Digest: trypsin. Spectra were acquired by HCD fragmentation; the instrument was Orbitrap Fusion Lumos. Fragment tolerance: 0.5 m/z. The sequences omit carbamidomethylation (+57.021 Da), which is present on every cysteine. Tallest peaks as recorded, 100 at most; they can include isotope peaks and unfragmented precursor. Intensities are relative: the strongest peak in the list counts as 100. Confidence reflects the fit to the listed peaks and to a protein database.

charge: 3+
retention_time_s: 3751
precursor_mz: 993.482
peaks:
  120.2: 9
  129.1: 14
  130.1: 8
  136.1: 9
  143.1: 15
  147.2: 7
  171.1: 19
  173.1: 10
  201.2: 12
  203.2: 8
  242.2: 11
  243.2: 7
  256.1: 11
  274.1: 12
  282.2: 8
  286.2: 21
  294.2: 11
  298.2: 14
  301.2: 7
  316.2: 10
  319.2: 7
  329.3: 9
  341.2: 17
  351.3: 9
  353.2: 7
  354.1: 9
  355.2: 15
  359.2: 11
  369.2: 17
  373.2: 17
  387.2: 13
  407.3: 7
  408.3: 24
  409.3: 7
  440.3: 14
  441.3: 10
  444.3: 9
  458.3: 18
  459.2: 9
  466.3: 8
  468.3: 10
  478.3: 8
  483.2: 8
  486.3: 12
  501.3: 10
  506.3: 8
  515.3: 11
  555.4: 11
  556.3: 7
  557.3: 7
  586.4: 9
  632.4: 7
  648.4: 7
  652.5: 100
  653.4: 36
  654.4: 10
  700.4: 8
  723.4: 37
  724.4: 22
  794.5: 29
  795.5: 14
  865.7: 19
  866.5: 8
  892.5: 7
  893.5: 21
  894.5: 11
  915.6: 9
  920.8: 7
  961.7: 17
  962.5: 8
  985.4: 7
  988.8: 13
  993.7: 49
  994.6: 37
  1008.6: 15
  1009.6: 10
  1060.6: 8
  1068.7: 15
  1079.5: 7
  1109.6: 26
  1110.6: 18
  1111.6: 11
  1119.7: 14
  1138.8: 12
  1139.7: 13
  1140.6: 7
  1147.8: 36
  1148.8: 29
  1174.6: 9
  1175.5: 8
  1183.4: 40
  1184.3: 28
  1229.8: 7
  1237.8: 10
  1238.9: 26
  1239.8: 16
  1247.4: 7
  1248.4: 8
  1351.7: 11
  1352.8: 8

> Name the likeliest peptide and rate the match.
VADSLQAGTCFVNTYNKTDVAAPFGGFK (99%)

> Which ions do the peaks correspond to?
652.5: y6; 1183.4: y22++; 723.4: y7; 653.4: y6 isotope; 1147.8: y21++; 794.5: y8; 1109.6: y11; 408.3: y4; 893.5: y9; 286.2: b3; 865.7: y16++; 171.1: b2; 458.3: a5; 1110.6: y11 isotope; 373.2: b4; 1008.6: y10; 143.1: a2; 1068.7: y19++; 355.2: b4-H2O; 795.5: y8 isotope; 129.1: y1-H2O; 988.8: y18++; 486.3: b5; 555.4: y5; 294.2: y2; 1351.7: y13; 894.5: y9 isotope; 1237.8: y12; 468.3: b5-H2O; 1009.6: y10 isotope; 586.4: a6; 351.3: y3; 120.2: F immonium; 136.1: Y immonium; 1352.8: y13 isotope; 147.2: y1; 409.3: y4 isotope; 985.4: b10-H2O; 1247.4: y23++